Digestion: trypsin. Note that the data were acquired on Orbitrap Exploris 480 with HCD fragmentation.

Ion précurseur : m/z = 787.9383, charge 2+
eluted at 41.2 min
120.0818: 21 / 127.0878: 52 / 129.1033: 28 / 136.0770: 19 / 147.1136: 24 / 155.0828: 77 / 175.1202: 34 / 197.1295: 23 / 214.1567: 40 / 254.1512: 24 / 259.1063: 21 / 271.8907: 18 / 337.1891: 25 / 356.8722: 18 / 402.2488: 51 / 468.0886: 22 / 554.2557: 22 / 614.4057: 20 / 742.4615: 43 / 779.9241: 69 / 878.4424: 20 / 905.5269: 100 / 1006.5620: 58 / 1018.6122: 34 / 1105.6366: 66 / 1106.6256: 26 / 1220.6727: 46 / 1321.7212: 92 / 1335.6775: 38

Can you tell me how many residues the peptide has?
15 residues in total.

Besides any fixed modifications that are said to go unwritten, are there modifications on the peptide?
No, there is none to report.

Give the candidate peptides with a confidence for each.
GPVTDSIYQLVGGLR, 99%

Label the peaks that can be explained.
175.1202 is y1; 402.2488 is y4; 614.4057 is y6; 742.4615 is y7; 905.5269 is y8; 1018.6122 is y9; 1105.6366 is y10; 1220.6727 is y11; 1321.7212 is y12; 155.0828 is b2; 254.1512 is b3; 337.1891 is b4-H2O; 127.0878 is a2; 197.1295 is int. PV; 136.0770 is imm. Y

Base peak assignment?
m/z 905.5269 is labelled y8, which refers to the last 8 residues (YQLVGGLR), charge 1+.

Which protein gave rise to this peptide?
Inosine-5'-monophosphate dehydrogenase (guaB, A0A4P6HQZ5, Solidesulfovibrio carbinolicus), residues 421 to 435.